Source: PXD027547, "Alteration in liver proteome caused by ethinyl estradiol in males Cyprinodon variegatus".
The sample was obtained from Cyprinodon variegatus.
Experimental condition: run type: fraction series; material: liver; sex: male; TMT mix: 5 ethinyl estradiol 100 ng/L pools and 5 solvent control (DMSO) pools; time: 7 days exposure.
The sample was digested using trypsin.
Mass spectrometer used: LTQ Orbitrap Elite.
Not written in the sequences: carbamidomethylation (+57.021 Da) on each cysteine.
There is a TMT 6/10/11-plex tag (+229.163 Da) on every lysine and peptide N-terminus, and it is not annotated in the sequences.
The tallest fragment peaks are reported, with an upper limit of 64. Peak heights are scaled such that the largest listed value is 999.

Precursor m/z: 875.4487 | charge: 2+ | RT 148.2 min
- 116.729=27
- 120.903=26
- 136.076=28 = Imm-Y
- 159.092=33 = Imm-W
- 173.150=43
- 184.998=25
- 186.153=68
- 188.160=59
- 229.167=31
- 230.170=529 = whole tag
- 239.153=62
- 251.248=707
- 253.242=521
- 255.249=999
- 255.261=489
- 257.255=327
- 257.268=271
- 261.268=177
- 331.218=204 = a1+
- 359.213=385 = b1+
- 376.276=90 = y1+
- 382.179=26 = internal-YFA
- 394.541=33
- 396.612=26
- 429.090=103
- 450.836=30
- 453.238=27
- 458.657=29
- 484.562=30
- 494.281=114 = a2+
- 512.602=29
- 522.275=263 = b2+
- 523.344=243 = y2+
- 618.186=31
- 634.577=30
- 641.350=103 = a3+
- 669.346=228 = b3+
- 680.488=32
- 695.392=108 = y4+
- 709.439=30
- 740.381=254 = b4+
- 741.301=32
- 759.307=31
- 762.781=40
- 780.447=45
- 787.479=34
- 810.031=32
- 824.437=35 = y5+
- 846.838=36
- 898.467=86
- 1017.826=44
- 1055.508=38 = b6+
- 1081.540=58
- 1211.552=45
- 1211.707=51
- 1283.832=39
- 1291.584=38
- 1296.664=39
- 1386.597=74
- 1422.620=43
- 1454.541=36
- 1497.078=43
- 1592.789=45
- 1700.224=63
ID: EYFAWEGDFK
How sure: 0.99
Modifications: only the fixed ones; Explained intensity: 34%; Source protein: Eukaryotic translation elongation factor 1 gamma (A0A3Q2GQB4); Species: Cyprinodon variegatus; Observed mass: 1748.883 Da; Order not shown by the fragments: G7-D8